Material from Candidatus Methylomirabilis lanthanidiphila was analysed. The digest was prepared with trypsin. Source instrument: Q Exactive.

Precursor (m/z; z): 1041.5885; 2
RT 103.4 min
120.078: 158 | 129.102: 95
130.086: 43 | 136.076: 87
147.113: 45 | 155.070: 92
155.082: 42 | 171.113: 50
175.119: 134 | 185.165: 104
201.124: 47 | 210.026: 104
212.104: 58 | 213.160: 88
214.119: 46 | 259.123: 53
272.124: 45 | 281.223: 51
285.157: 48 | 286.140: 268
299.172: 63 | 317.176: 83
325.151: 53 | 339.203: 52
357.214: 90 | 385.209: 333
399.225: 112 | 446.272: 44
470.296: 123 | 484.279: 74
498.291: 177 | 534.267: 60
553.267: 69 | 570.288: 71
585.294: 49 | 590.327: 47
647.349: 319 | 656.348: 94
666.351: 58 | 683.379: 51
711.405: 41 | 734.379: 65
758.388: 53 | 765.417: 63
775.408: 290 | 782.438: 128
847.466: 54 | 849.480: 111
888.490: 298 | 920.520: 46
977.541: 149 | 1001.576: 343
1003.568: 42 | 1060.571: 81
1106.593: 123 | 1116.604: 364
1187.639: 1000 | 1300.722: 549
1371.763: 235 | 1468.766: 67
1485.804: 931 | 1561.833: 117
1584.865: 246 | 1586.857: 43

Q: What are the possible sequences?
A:
- IVDGLVNAIADLIQGGSGTLR (prob. 99%)

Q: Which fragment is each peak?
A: [(171.113, "internal GL"), (175.119, "y1"), (185.165, "a2"), (213.160, "b2"), (214.119, "internal VN"), (272.124, "internal VDG"), (285.157, "internal VNA"), (286.140, "internal DGL"), (299.172, "internal NAI"), (357.214, "a4"), (385.209, "b4"), (446.272, "y4"), (470.296, "a5"), (498.291, "b5"), (590.327, "y6"), (647.349, "y7"), (711.405, "b7"), (765.417, "b8-NH3"), (775.408, "y8"), (782.438, "b8"), (849.480, "y17++"), (888.490, "y9"), (1001.576, "y10"), (1116.604, "y11"), (1187.639, "y12"), (1300.722, "y13"), (1371.763, "y14"), (1468.766, "y15-NH3"), (1485.804, "y15"), (1584.865, "y16")]

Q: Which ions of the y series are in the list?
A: y1, y4, y6, y7, y8, y9, y10, y11, y12, y13, y14, y15, y16 and y17.

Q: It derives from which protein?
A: NADH dehydrogenase subunit L (MELA_00378, A0A564ZFG0), residues 630 to 650.

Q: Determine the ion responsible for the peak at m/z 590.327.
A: Peak m/z 590.327 -> y6: the last 6 residues (GSGTLR), charge 1+.

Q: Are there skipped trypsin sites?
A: Count: 0.